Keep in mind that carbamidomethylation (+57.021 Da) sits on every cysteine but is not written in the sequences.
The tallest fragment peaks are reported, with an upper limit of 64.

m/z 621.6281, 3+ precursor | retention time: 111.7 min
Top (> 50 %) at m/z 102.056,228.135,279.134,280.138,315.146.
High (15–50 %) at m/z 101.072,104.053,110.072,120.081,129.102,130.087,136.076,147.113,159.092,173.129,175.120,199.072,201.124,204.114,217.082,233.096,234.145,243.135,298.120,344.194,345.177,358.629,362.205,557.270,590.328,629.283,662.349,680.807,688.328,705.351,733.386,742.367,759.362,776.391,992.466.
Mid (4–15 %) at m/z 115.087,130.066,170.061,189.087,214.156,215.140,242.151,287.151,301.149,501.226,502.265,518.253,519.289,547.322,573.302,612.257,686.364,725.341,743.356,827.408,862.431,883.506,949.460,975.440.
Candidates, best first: {"WQWQLESEADAR[Deamidated]QSK": "secure, 99%"}
Modifications: citrullination on R12 | Formula: C81H119N23O28 | Monoisotopic mass: 1861.8595 Da | Matched intensity: 48% | Protein match: Trichohyalin (TCHH, Q07283) | Protein positions: 704-718 | Residues whose order the peaks leave open: W1-Q2, S7-E8
Peak assignments:
mz,ion
101.07,immonium Q
102.06,immonium E
129.10,y1-H2O
130.09,y1-NH3
147.11,y1
159.09,immonium W
234.15,y2
287.15,a2
298.12,b2-NH3
315.15,b2
344.19,y3-H2O
345.18,y3-NH3
362.21,y3
501.23,b3
502.27,y4-NH3
519.29,y4
557.27,int(WQLE)
573.30,y5-NH3
590.33,y5
612.26,b4-NH3
629.28,b4
688.33,y6-NH3
705.35,y6
725.34,b5-NH3
742.37,b5
759.36,y7-NH3
776.39,y7
975.44,y9-NH3
992.47,y9

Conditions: The sample under study is from Homo sapiens. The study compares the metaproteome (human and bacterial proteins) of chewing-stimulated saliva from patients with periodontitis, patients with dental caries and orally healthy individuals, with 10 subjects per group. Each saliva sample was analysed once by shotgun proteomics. The sample: material: stimulated saliva; extract: LysC and trypsin digest; method: nano-LC C18 reversed phase, Q Exactive HF, top12 DDA HCD. Protease: trypsin. The fragments were produced by HCD.